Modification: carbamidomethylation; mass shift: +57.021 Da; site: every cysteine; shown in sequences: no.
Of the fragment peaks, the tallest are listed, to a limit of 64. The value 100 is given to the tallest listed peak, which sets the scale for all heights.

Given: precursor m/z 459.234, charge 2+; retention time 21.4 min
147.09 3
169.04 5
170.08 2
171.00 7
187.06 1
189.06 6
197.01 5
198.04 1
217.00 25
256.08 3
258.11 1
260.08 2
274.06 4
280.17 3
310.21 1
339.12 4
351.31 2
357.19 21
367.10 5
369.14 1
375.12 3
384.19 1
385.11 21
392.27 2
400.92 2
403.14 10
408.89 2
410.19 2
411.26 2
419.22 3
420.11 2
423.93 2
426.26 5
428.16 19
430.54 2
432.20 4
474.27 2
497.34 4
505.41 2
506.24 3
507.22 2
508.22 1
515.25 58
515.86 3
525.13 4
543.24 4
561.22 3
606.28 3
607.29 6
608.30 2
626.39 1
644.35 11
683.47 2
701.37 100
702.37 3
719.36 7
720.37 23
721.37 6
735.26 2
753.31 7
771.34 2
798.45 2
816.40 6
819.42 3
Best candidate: TDGEASPLK (confident, 99%)
Modifications: none
Share of listed intensity explained: 67%
Bonds covered: 8 of 8
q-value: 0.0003
Neutral mass: 916.453 Da
Stretches of unproven order: none
Marked peaks:
- 147.09: y1
- 189.06: a2
- 217.00: b2
- 256.08: b3-H2O
- 260.08: y2
- 274.06: b3
- 357.19: y3
- 375.12: a4
- 385.11: b4-H2O
- 403.14: b4
- 426.26: y4-H2O
- 474.27: b5
- 497.34: y5-H2O
- 515.25: y5
- 543.24: b6-H2O
- 561.22: b6
- 644.35: y6
- 701.37: y7
- 702.37: y7 iso1
- 753.31: b8-H2O
- 771.34: b8
- 798.45: y8-H2O
- 816.40: y8

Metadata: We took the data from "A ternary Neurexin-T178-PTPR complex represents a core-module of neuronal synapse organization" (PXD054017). The study's record names Mus musculus and Rattus norvegicus. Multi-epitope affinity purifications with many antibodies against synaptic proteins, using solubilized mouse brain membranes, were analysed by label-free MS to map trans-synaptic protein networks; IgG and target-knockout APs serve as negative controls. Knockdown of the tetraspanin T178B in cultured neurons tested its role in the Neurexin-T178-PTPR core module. Recorded for this sample: material: brain membrane fraction; treatment: affinity purification with anti-CAC1E; method: Orbitrap Elite, CID top10. Proteins were cut into peptides with trypsin. Note that fragmentation was by CID. The fragment scans are low resolution (about ±0.5 m/z).